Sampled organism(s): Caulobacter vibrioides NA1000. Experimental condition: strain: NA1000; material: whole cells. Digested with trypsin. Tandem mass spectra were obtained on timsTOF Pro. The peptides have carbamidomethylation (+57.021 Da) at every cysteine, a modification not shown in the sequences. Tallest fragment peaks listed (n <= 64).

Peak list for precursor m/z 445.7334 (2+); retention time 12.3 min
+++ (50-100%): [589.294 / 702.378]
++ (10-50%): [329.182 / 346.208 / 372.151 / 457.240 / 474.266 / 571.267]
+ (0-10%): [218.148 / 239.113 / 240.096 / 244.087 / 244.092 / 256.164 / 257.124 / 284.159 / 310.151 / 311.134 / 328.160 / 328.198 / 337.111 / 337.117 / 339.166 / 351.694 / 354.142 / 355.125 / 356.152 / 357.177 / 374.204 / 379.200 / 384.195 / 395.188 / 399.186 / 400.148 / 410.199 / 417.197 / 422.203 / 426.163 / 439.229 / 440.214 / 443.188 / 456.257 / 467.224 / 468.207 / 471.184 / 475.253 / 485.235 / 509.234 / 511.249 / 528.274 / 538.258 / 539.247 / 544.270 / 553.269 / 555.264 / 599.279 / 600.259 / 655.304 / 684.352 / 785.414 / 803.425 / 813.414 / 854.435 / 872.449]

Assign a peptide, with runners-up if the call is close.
{"STLDQQAK": 0.99}

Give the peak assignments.
589.294 y5+ | 702.378 y6+ | 474.266 y4+ | 457.240 y4-NH3+ | 372.151 int. DQQ | 346.208 y3+ | 329.182 y3-NH3+ | 456.257 y4-H2O+ | 803.425 y7+ | 328.198 y3-H2O+ | 443.188 int. DQQA | 357.177 int. LDQ | 485.235 int. LDQQ | 284.159 b3-H2O+ | 218.148 y2+ | 244.092 int. DQ | 257.124 int. QQ | 399.186 b4-H2O+ | 328.160 int. QQA | 417.197 b4+ | 351.694 y6++ | 655.304 b6-H2O+ | 785.414 y7-H2O+